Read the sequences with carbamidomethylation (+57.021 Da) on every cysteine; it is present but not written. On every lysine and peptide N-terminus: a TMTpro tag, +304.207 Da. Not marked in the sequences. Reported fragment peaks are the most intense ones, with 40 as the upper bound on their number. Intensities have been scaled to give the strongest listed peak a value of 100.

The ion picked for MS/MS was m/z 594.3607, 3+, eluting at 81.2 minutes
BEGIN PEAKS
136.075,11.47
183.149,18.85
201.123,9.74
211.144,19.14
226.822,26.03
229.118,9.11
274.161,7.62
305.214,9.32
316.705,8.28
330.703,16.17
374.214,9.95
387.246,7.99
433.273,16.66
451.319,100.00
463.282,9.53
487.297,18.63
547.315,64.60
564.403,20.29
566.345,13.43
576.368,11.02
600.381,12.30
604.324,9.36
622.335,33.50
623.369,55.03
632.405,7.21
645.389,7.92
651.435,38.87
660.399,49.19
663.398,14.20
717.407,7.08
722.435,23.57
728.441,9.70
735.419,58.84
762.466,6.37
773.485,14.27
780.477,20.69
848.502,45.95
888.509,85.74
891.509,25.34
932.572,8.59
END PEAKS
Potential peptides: {"QNLLDIESLK": "confident"}
Modifications: only the fixed ones
Formula: C67[13C]14H139N15[15N]4O24
Precursor mass error: +0.6 ppm
Backbone bonds with an ion: 9 of 9
Residues whose order the peaks leave open: none
Identified fragments: 201.123 (internal SL), 229.118 (internal LD), 305.214 (tag ion), 433.273 (b1), 451.319 (y1), 547.315 (b2), 564.403 (y2), 632.405 (a3), 651.435 (y3), 660.399 (b3), 762.466 (y4-H2O), 773.485 (b4), 780.477 (y4), 888.509 (b5)
Likely interfering peptide: SALSLDYQLIAGAR, 3+, precursor 594.67. Ions: 374.214 (y4), 463.282 (b2), 487.297 (y5), 576.368 (b3), 600.381 (y6), 663.398 (b4), 728.441 (y7), 891.509 (b6)

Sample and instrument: The peptides result from digestion with trypsin. The measurements were made on Orbitrap Fusion Lumos.